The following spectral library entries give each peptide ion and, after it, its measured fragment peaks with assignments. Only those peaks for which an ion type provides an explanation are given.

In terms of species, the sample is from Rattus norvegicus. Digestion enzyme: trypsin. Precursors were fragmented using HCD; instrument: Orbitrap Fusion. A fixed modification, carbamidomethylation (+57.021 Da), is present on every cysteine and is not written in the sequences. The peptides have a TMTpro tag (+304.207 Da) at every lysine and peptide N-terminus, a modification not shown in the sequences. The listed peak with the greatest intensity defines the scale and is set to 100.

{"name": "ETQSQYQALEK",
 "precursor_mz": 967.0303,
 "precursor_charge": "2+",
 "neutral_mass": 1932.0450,
 "Mz": [305.21, 406.26, 434.26, 451.32, 535.30, 562.35, 580.36, 635.37, 645.35, 663.36, 693.45, 732.39, 750.40, 764.48, 850.46, 860.44, 875.52, 878.45, 892.54, 958.02, 958.52, 1013.52, 1041.52, 1055.61, 1141.58, 1169.58, 1240.61, 1270.70, 1353.70, 1482.74],
 "RelativeIntensity": [41.2, 22.0, 86.8, 100.0, 32.6, 8.8, 62.3, 15.4, 8.0, 48.9, 48.1, 8.2, 32.3, 55.2, 15.5, 13.8, 12.0, 63.8, 23.9, 7.4, 13.2, 13.4, 39.5, 24.5, 8.7, 45.5, 35.5, 11.7, 17.6, 13.7],
 "ann": ["tag ion", "a(1)", "b(1)", "y(1)", "b(2)", "y(2)-H2O", "y(2)", "a(3)", "b(3)-H2O", "b(3)", "y(3)", "b(4)-H2O", "b(4)", "y(4)", "a(5)", "b(5)-H2O", "y(5)-NH3", "b(5)", "y(5)", "p-H2O++", "p-NH3++", "a(6)", "b(6)", "y(6)", "a(7)", "b(7)", "b(8)", "y(8)", "b(9)", "b(10)"]}
Match probability: 99%

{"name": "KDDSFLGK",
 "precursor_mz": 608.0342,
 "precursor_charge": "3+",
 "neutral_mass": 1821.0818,
 "Mz": [120.08, 305.21, 426.78, 451.32, 484.29, 508.34, 527.80, 601.34, 621.43, 657.88, 768.49, 855.52, 970.55],
 "RelativeIntensity": [19.4, 54.8, 30.8, 56.5, 79.2, 100.0, 19.4, 35.7, 44.8, 13.4, 17.0, 44.0, 22.3],
 "ann": ["immonium F", "tag ion", "b(2)++", "y(1)", "b(3)++", "y(2)", "b(4)++", "b(5)++", "y(3)", "b(6)++", "y(4)", "y(5)", "y(6)"]}
Match probability: 99%

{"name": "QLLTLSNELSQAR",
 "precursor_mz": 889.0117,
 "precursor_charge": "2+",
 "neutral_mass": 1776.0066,
 "Mz": [158.09, 175.12, 229.13, 305.21, 405.28, 433.27, 461.25, 518.36, 546.36, 574.33, 659.44, 703.37, 742.48, 760.49, 800.39, 817.42, 873.57, 880.00, 880.50, 904.45, 1017.53, 1118.58, 1203.69, 1231.66, 1344.75],
 "RelativeIntensity": [8.4, 34.4, 8.1, 17.7, 23.8, 100.0, 10.6, 9.5, 54.7, 40.9, 37.6, 7.9, 8.9, 29.0, 8.4, 9.7, 12.2, 10.1, 17.0, 22.8, 23.7, 48.9, 11.9, 34.2, 47.4],
 "ann": ["y(1)-NH3", "y(1)", "y(2)-NH3", "tag ion", "a(1)", "b(1)", "y(4)", "a(2)", "b(2)", "y(5)", "b(3)", "y(6)", "b(4)-H2O", "b(4)", "y(7)-NH3", "y(7)", "b(5)", "p-H2O++", "p-NH3++", "y(8)", "y(9)", "y(10)", "b(8)", "y(11)", "y(12)"]}
Match probability: 99%